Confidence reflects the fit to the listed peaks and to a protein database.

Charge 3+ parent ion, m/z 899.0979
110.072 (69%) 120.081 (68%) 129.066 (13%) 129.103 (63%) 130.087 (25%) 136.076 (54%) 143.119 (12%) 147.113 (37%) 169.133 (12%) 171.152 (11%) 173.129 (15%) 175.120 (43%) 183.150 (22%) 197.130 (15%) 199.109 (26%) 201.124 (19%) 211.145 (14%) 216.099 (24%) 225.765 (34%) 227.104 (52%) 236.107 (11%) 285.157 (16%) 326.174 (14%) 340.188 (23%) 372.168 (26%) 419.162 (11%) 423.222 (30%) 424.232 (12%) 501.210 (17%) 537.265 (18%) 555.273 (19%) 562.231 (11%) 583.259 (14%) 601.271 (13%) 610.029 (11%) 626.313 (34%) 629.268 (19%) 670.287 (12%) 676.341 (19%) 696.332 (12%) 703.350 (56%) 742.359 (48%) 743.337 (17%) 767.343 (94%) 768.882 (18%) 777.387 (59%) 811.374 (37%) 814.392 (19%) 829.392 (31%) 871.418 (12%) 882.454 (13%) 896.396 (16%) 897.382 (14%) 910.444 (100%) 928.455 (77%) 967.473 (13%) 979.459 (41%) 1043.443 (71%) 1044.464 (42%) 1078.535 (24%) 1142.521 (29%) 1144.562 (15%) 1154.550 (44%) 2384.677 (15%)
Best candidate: AYHEQLSVPEITNAVFEPSSM(ox)MAK, 55% or AYHEQLSVPEITNAVFEPSSMM(ox)AK, 40%
Measured neutral mass: 2694.272 Da
Labelled peaks under the best match: 910.444: b(8)-H2O; 767.343: y(7); 928.455: b(8); 1043.443: y(9); 110.072: H immonium; 120.081: F immonium; 129.103: y(1)-H2O; 777.387: b(14)(2+); 703.350: y(7)-CH4SO; 136.076: Y immonium; 227.104: internal-PE; 742.359: b(6); 1154.550: b(10); 979.459: y(9)-CH4SO; 147.113: y(1); 811.374: b(7)-H2O; 626.313: internal-PEITNA; 829.392: b(7); 1142.521: y(10); 199.109: internal-PE-CO; 372.168: b(3); 130.087: y(1)-NH3; 216.099: internal-TN; 340.188: internal-PEI; 629.268: b(5); 201.124: y(2)-NH3; 676.341: b(12)-NH3(2+); 768.882: b(14)-NH3(2+); 501.210: b(4); 896.396: y(8); 285.157: internal-NAV; 197.130: internal-VP; 583.259: y(5); 326.174: internal-VPE; 601.271: a(5); 169.133: internal-VP-CO; 670.287: y(6); 419.162: internal-PSSM(ox)

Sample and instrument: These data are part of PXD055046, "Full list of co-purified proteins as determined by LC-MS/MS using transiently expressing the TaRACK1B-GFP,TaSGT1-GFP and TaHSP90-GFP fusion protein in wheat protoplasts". The sample under study is from Triticum aestivum. The sample: material: protoplasts; genotype: transient expression of TaSGT1-GFP; treatment: bait TaSGT1-GFP; time: 16 h after transfection; extract: immunoprecipitation eluate. Digestion enzyme: trypsin. Fragment ions were generated by HCD.